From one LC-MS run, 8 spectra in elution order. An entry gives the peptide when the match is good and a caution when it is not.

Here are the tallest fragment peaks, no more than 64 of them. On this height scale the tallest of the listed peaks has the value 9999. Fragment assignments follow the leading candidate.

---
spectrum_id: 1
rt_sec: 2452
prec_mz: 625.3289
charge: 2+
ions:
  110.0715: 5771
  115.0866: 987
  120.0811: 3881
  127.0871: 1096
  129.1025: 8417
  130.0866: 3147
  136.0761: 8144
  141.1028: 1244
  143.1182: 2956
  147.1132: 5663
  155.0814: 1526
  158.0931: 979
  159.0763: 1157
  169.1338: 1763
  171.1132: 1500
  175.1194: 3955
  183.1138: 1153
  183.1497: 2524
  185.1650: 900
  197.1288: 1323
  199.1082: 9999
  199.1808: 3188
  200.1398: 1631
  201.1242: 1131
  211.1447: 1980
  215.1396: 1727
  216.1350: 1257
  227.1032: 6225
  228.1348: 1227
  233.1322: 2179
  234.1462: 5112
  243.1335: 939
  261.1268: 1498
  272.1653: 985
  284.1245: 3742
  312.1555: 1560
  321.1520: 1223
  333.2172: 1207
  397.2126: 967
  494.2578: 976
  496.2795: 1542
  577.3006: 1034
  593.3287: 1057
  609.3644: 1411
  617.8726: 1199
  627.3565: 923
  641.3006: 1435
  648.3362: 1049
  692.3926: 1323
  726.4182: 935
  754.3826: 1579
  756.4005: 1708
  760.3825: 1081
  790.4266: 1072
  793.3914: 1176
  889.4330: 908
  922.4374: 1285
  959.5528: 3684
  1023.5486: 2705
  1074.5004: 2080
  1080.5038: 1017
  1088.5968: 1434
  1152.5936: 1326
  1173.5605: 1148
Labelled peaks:
127.0871 → internal GP-CO
129.1025 → y1-H2O
130.0866 → y1-NH3
136.0761 → imm Y
147.1132 → y1
155.0814 → internal GP
183.1497 → internal PL-CO
199.1082 → a2
211.1447 → internal PL
216.1350 → y2-H2O
227.1032 → b2
233.1322 → internal LM(ox)-CO
234.1462 → y2
261.1268 → internal LM(ox)
284.1245 → b3
333.2172 → y3
397.2126 → internal EGPL
494.2578 → b5
496.2795 → y4
577.3006 → b6-CH4SO
593.3287 → precursor-CH4SO++
609.3644 → y5
641.3006 → b6
754.3826 → b7
756.4005 → y6
959.5528 → y9-CH4SO
1023.5486 → y9
1088.5968 → y10-CH4SO
1152.5936 → y10
Match: PEGPLM(ox)LYVSK
Confidence: near certain

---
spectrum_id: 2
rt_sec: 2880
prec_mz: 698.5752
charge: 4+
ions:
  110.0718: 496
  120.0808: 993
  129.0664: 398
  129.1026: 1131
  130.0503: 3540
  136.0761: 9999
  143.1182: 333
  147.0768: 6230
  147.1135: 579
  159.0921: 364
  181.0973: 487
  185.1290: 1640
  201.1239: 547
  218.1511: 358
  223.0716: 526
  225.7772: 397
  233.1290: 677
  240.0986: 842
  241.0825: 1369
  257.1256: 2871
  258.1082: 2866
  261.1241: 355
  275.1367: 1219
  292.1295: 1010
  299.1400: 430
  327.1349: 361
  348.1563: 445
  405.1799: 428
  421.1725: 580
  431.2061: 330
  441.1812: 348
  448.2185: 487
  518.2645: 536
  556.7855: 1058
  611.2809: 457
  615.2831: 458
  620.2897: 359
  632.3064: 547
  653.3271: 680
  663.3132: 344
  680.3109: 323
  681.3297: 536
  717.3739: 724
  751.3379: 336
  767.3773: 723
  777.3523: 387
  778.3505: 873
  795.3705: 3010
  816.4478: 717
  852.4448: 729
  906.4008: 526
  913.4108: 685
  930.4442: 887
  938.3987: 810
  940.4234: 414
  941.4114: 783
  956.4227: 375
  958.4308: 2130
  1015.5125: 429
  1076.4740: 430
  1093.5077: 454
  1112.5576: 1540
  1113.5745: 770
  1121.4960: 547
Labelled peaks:
120.0808 → imm F
129.1026 → y1-H2O
147.1135 → y1
159.0921 → imm W
201.1239 → y2-NH3
218.1511 → y2
441.1812 → y8-NH3++
620.2897 → y6
717.3739 → b6
751.3379 → y7
816.4478 → b7
906.4008 → y16-CH4SO++
938.3987 → y16++
1113.5745 → b10-H2O
1121.4960 → y19-H2O++
Match: TGKPFWVVSEDM(ox)ERDVFMSADEAK at M+1
Confidence: toss-up
Runners-up: TGKPFWVVSEDMERDVFM(ox)SADEAK at M+1 (long shot)

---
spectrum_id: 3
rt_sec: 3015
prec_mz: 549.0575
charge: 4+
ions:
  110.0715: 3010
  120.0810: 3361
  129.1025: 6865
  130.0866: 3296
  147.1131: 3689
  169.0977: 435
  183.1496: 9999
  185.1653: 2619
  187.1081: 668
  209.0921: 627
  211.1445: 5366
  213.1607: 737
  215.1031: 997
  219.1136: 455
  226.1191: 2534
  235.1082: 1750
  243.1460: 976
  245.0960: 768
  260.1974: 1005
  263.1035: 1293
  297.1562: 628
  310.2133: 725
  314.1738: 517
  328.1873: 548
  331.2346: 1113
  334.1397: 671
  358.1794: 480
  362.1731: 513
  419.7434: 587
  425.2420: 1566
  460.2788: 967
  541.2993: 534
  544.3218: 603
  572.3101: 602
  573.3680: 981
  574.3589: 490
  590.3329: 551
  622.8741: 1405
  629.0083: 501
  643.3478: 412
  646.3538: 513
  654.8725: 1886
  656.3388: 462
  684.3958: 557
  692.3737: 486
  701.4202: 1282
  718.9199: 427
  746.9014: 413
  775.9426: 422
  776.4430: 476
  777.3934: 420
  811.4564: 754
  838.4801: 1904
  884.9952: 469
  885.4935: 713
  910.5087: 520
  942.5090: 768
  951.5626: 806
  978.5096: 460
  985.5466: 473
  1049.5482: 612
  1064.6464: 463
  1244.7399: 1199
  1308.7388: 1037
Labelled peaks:
110.0715 → imm H
120.0810 → imm F
129.1025 → y1-H2O
130.0866 → y1-NH3
147.1131 → y1
183.1496 → a2
185.1653 → internal LV-CO
187.1081 → internal VD-CO
211.1445 → b2
213.1607 → internal LV
215.1031 → internal VD
219.1136 → internal FA
235.1082 → internal DF-CO
243.1460 → internal NK
245.0960 → internal PM(ox)
260.1974 → y2
263.1035 → internal DF
310.2133 → b3
314.1738 → internal IEA
328.1873 → internal LVD
331.2346 → y3
334.1397 → internal DFA
358.1794 → internal PM(ox)I
362.1731 → internal VDF
419.7434 → y7++
425.2420 → b4
460.2788 → y4
572.3101 → b5
573.3680 → y5
590.3329 → y15+++
622.8741 → y11-CH4SO++
643.3478 → b6
646.3538 → y11-NH3++
654.8725 → y11++
684.3958 → y6-NH3
701.4202 → y6
718.9199 → y12++
746.9014 → b13++
775.9426 → y13++
776.4430 → y13++ iso1
811.4564 → y14++
838.4801 → y7
884.9952 → y15++
885.4935 → b8
910.5087 → y16-CH4SO++
942.5090 → y16++
951.5626 → y8
1064.6464 → y9
1244.7399 → y11-CH4SO
1308.7388 → y11
Match: PLVDFANKPM(ox)ILHQIEALK
Confidence: very likely
Runners-up: PLVDFANKP(ox)MILHQIEALK (long shot)

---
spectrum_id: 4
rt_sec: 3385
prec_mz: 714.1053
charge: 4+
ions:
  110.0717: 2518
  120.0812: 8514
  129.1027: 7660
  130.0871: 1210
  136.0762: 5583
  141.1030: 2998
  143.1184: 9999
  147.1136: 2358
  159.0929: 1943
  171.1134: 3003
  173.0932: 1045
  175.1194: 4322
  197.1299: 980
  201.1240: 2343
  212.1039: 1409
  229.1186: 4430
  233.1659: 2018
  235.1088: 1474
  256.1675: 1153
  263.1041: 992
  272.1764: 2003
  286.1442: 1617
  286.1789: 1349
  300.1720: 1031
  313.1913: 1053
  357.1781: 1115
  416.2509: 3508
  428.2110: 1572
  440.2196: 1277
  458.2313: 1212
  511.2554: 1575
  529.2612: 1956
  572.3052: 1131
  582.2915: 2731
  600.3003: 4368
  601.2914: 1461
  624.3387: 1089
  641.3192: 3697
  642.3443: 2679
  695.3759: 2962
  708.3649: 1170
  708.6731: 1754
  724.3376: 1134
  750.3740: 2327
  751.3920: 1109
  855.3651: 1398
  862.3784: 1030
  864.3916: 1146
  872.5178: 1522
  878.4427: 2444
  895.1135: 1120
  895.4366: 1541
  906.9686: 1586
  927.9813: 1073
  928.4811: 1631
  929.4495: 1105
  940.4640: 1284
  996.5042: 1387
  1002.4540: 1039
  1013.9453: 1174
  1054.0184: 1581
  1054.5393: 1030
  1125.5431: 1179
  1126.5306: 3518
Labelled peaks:
110.0717 → imm H
120.0812 → imm F
136.0762 → imm Y
143.1184 → a2
171.1134 → b2
175.1194 → y1
286.1442 → b3
511.2554 → y8++
641.3192 → y10++
750.3740 → y6
878.4427 → y14++
927.9813 → y15++
928.4811 → y15++ iso1
996.5042 → y16++
Match: GIDFTNVNHVVLFDYPRDPSEYVR at M+1
Confidence: likely
Runners-up: GIDFTNVN(deam)HVVLFDYPRDPSEYVR (long shot)

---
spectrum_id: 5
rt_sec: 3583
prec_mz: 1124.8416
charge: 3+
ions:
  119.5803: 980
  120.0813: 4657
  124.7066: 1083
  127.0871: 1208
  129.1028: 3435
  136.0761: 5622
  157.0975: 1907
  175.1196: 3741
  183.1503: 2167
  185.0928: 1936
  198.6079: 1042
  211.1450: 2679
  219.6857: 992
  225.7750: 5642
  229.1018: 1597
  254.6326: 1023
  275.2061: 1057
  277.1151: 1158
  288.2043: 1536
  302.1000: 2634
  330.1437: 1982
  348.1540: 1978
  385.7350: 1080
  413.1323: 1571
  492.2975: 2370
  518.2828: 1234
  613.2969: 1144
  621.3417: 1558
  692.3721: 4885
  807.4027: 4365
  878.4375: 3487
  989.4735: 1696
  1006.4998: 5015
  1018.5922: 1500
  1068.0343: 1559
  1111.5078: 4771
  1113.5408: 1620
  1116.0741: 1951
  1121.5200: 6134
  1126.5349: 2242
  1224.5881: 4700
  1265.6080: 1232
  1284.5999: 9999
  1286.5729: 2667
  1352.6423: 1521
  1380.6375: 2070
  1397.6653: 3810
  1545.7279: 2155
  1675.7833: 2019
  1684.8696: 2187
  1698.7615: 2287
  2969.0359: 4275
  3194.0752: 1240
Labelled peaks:
120.0813 → imm F
136.0761 → imm Y
157.0975 → a2
175.1196 → y1
185.0928 → b2
288.2043 → y2
302.1000 → internal EN(deam)G
330.1437 → b3-H2O
348.1540 → b3
492.2975 → y4
621.3417 → y5
692.3721 → y6
807.4027 → y7
878.4375 → y8
989.4735 → y9-NH3
1006.4998 → y9
1111.5078 → b9
1121.5200 → y10
1224.5881 → b10
1284.5999 → y11
1380.6375 → b12-H2O
1397.6653 → y12
1545.7279 → b13
1698.7615 → y15
Match: SPYSLYREDISSFEN(deam)GEIYDQADAEGFIR
Confidence: very likely

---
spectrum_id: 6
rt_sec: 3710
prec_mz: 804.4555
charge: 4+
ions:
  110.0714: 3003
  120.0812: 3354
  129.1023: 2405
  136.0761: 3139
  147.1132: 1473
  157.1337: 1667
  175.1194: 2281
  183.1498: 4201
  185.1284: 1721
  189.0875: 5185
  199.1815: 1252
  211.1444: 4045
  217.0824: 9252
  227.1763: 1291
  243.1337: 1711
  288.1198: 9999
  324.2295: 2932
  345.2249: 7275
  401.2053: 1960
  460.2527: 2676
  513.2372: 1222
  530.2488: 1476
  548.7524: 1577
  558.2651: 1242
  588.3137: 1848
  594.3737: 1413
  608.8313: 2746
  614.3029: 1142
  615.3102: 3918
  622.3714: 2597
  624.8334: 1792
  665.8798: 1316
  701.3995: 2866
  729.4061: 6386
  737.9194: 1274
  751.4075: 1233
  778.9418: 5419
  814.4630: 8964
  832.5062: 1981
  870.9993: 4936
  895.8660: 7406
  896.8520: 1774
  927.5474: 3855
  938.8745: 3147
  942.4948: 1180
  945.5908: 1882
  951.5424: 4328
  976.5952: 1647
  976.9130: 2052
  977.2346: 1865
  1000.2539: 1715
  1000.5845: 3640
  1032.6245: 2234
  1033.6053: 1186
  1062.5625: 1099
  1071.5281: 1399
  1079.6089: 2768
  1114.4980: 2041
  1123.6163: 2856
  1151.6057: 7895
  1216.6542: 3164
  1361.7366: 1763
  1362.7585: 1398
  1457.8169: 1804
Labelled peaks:
110.0714 → imm H
157.1337 → internal AL-CO
175.1194 → y1
183.1498 → internal PI-CO
185.1284 → internal AL
189.0875 → a2
199.1815 → internal IL-CO
211.1444 → internal PI
217.0824 → b2
227.1763 → internal IL
243.1337 → internal LE
288.1198 → b3
324.2295 → internal PIL
345.2249 → y3
401.2053 → b4
460.2527 → y4
530.2488 → b5
588.3137 → y5
608.8313 → y10++
622.3714 → internal PTRPAV
624.8334 → b12++
701.3995 → y6
729.4061 → y13++
737.9194 → b14++
778.9418 → y14++
870.9993 → y16++
895.8660 → y25+++
927.5474 → y17++
938.8745 → y26+++
951.5424 → y8
1000.2539 → y28+++
1000.5845 → y28+++ iso1
1032.6245 → y19++
1062.5625 → y9-NH3
1079.6089 → y9
1123.6163 → a11
1151.6057 → b11
1216.6542 → y10
1361.7366 → b13
1457.8169 → y13
Match: SEALEPTRPAVPILLAVGAIHQHLIQN(deam)GLR
Confidence: near certain

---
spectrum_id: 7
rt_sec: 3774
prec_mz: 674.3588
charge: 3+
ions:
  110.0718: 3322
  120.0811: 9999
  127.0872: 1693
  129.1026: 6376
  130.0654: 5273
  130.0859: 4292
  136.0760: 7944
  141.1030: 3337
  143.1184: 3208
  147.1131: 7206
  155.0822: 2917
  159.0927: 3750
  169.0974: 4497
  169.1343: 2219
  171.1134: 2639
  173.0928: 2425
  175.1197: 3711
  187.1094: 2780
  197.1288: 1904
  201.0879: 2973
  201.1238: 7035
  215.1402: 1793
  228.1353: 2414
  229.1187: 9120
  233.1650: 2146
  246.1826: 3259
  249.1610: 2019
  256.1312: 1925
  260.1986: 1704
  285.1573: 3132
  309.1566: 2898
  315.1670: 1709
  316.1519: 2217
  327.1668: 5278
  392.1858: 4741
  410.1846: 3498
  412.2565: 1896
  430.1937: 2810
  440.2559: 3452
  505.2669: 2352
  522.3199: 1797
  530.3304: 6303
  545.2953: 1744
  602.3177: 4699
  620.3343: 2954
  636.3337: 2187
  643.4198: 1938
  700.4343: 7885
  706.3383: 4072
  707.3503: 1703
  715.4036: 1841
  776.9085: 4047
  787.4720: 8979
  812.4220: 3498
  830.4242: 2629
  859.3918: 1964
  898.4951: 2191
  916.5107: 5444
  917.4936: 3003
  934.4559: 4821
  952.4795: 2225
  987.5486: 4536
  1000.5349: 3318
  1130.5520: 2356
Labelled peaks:
129.1026 → y1-H2O
130.0859 → y1-NH3
136.0760 → imm Y
143.1184 → internal VA-CO
147.1131 → y1
171.1134 → internal VA
173.0928 → internal AE-CO
201.0879 → internal AE
201.1238 → a2
228.1353 → internal LN
229.1187 → b2
246.1826 → y2
285.1573 → internal LGN
315.1670 → internal LNS
316.1519 → internal SLD
392.1858 → b3
430.1937 → internal NSLD
505.2669 → b4
530.3304 → y5
643.4198 → y6
700.4343 → y7
706.3383 → b6
787.4720 → y8
898.4951 → y9-H2O
916.5107 → y9
934.4559 → b8
952.4795 → y18-NH3++
987.5486 → y10
Match: VEYLNSLDVAESGLGNLVK at M+1
Confidence: near certain

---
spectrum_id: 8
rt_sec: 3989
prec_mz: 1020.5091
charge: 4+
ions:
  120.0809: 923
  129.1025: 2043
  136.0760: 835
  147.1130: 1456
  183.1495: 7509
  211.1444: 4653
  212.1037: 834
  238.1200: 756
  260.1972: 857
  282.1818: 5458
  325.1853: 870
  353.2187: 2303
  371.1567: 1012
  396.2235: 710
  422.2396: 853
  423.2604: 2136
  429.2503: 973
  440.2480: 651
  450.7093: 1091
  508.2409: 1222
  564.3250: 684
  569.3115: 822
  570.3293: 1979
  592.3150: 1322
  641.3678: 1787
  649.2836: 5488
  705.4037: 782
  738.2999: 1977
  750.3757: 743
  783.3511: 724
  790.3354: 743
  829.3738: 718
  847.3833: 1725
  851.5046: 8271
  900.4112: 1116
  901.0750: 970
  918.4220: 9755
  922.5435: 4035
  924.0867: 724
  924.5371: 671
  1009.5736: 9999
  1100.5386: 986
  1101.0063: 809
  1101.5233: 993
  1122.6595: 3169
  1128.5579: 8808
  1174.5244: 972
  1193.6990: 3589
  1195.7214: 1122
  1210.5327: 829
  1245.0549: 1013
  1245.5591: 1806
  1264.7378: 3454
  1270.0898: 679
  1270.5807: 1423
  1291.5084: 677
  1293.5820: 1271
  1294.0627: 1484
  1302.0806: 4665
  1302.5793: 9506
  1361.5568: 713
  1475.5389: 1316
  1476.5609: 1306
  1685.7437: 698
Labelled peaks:
120.0809 → imm F
129.1025 → y1-H2O
136.0760 → imm Y
147.1130 → y1
183.1495 → internal PL-CO
211.1444 → internal PL
212.1037 → internal NP
260.1972 → y2
282.1818 → internal APL
325.1853 → internal NPL
353.2187 → internal PLAA
371.1567 → internal PSAD
396.2235 → internal ANPL
423.2604 → y3
429.2503 → internal PIAF
450.7093 → b8-H2O++
508.2409 → b9++
570.3293 → y4
592.3150 → internal PIAFY
641.3678 → y5
649.2836 → b5
829.3738 → b7-H2O
847.3833 → b7
851.5046 → y7
900.4112 → b8-H2O
918.4220 → b8
922.5435 → y8
1009.5736 → y9
1122.6595 → y10
1128.5579 → b10
1193.6990 → y11
1245.0549 → b23++
1245.5591 → b23++ iso1
1264.7378 → y12
1302.0806 → b24++
1302.5793 → b24++ iso1
Match: KFEEDPTAPLPSADEDAKEEM(ox)AANPLAAISAPIAFYIK at M+2
Confidence: likely

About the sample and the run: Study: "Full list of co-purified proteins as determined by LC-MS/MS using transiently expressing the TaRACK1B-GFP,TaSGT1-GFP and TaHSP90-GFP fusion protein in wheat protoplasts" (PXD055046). Derived from Triticum aestivum. Protoplasts harvested 16 h after transfection, lysed, immunoprecipitated on beads, glycine elution; SDS lysis, overnight trypsin digestion, C18 desalting; nanoLC (Easy nLC) Q Exactive LC-MS/MS, data-dependent acquisition. Experimental condition: material: protoplasts; genotype: transient expression of TaSGT1-GFP; treatment: bait TaSGT1-GFP; time: 16 h after transfection; extract: immunoprecipitation eluate. Proteins were subjected to digestion with trypsin. Fragmentation used: HCD.